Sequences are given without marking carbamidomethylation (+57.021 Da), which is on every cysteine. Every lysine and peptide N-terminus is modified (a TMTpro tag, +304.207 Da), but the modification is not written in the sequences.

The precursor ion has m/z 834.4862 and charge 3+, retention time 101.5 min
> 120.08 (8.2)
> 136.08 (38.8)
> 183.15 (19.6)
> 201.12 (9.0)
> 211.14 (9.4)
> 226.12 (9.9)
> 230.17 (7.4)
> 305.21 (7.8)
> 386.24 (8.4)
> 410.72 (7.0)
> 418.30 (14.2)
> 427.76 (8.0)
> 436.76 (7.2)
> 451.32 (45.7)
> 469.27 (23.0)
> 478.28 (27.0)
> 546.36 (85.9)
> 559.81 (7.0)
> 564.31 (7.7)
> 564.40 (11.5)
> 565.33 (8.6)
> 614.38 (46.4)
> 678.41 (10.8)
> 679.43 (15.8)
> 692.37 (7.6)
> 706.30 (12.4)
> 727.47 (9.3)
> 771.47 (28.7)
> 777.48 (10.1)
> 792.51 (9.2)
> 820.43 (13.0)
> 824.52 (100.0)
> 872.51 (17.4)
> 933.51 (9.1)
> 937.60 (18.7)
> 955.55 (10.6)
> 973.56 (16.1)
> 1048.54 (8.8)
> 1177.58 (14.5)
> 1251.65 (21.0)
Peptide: LQPQTTYDITVLPIYK
Assignment confidence: 99%
Mods: only the fixed ones | Chemical formula: C105[13C]14H191N21[15N]4O32 | Calculated mass: 2500.4438 Da | Mass error: -2.8 ppm | Intensity explained: 69% | Backbone bonds with an ion: 11 of 15 | Source protein: Collagen alpha-1(XII) chain (COL12A1, Q99715) | Protein's organism: Homo sapiens | Neutral mass: 2500.437 Da | Residues the ladder does not order: P3-Q4, Y7-D8, I9-V11
Assigned peaks: imm(Y) = 136.08; int LP-CO = 183.15; int TV = 201.12; int LP = 211.14; int QP = 226.12; cleaved tag = 305.21; b1 = 418.30; y1 = 451.32; b2 = 546.36; y2 = 614.38; int PQTTYD = 706.30; y3 = 727.47; b4 = 771.47; y4 = 824.52; b5 = 872.51; y5 = 937.60; b6-H2O = 955.55; b6 = 973.56; b8 = 1251.65
Looks chimeric with: MQQQLDEYQELLDIK (3+, m/z 834.78): b2 = 564.31; y2 = 564.40; y3 = 679.43; b3 = 692.37; y4 = 792.51; b4 = 820.43; b5 = 933.51; b6 = 1048.54; b7 = 1177.58

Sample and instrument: This one is from Homo sapiens. Digestion protease: trypsin. Acquisition: HCD on Orbitrap Exploris 480.